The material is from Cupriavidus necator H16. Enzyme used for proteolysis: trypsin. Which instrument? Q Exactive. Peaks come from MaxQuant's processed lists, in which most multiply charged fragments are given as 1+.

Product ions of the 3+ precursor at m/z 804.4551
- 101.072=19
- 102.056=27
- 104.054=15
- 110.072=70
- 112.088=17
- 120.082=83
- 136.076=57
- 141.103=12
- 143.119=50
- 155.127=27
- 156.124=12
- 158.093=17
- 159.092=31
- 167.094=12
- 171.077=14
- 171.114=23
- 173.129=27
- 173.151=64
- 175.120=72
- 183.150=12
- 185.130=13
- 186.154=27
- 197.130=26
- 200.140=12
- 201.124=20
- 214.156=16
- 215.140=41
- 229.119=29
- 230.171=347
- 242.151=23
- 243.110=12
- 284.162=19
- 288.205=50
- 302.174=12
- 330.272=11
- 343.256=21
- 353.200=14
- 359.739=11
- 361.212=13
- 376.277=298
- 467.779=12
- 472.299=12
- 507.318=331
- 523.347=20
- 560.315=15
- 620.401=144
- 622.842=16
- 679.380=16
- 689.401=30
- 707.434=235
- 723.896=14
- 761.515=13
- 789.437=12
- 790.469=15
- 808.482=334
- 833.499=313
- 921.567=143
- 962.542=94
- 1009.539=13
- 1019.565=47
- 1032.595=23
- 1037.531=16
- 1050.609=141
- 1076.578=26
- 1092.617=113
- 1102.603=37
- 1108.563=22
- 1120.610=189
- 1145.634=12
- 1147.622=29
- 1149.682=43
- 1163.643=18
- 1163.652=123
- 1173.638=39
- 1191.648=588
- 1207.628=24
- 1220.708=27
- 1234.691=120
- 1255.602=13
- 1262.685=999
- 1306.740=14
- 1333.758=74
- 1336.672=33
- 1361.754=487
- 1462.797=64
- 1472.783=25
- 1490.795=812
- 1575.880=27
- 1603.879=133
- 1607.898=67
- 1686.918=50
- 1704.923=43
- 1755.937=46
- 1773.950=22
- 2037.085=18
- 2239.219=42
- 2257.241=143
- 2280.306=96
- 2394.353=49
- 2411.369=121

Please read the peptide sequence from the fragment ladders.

For precursor m/z 804.4551 and charge 3+: neutral mass 2410.343 Da.

The y series goes from the C-terminus, and its starting value is water plus a proton (19.018):
y1 376.277: +357.259 = K(+229.16)
y2 507.318: +131.041 = M
y3 620.401: +113.083 = L/I
y4 707.434: +87.033 = S
y5 808.482: +101.048 = T
y6 921.567: +113.085 = L/I
y7 1050.609: +129.042 = E
y8 1149.682: +99.073 = V
y9 1220.708: +71.026 = A
From the last y ion up to MH+: 1190.64 = a stretch that the mass alone does not identify

For the b series, read from the N-terminus and start from a proton (1.007):
b1 361.212: +360.205 = M with the terminal +229.16
b3 833.499: +472.287 = a gap (could be D + K(+229.16), in either order)
b4 962.542: +129.043 = E
b5 1019.565: +57.023 = G
b6 1120.610: +101.045 = T
b7 1191.648: +71.038 = A
b8 1262.685: +71.037 = A
b9 1361.754: +99.069 = V
b10 1490.795: +129.041 = E
b11 1603.879: +113.084 = L/I
b12 1704.923: +101.044 = T

These singly charged ions give only part of the sequence: (+229.16)-M<472.287>EGTAAVELTSLMK(+229.16). Read L as L or I.

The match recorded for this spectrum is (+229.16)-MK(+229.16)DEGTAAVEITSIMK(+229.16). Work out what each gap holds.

Gap 472.287 -> K(+229.16)D (472.285)
Total: 2410.342 Da calculated, 2410.343 Da from the precursor.

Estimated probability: 0.99
Ions assigned: y1 at 376.277, y2 at 507.318, y3 at 620.401, y4 at 707.434, y5 at 808.482, y6 at 921.567, y7 at 1050.609, y8 at 1149.682, y9 at 1220.708, b1 at 361.212, b2^2+ at 359.739, b3 at 833.499, b4 at 962.542, b5 at 1019.565, b6 at 1120.610, b7 at 1191.648, b8 at 1262.685, b9 at 1361.754, b10 at 1490.795, b11 at 1603.879, b12 at 1704.923, y5-H2O at 790.469, y7-H2O at 1032.595, b6-H2O at 1102.603, b7-H2O at 1173.638, b8-H2O^2+ at 622.842, b10-H2O at 1472.783, b12-H2O at 1686.918, b13-H2O at 1773.950, b15-H2O^2+ at 1009.539, a6 at 1092.617, a7 at 1163.652, a8 at 1234.691, a9 at 1333.758, a10 at 1462.797, a11 at 1575.880, prec at 2411.369, int(AV-CO) at 143.119, int(AV) at 171.114, int(SI-CO) at 173.129, int(IT-H2O) at 197.130, int(SI) at 201.124, int(IT) at 215.140, int(VE) at 229.119, int(AAV) at 242.151, int(ITS-H2O) at 284.162, int(ITS) at 302.174, imm. E at 102.056, imm. M at 104.054, tag ion at 230.171